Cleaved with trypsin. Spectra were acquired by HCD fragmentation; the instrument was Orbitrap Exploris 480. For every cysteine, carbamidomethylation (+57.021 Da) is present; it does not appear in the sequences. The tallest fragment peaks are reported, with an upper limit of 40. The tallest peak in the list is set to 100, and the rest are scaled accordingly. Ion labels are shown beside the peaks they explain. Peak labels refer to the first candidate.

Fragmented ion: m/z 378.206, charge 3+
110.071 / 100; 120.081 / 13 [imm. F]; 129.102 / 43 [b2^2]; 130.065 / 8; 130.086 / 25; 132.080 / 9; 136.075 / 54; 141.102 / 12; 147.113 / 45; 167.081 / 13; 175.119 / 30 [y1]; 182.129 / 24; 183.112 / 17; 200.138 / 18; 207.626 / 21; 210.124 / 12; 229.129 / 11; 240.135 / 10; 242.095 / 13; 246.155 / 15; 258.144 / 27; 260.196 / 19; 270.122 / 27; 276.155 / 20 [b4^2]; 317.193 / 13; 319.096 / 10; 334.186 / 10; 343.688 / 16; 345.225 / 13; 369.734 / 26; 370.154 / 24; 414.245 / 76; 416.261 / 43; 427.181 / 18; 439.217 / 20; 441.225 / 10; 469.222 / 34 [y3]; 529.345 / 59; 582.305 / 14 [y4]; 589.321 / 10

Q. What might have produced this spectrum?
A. KKM(+15.99)FIFM(+15.99)R, 95%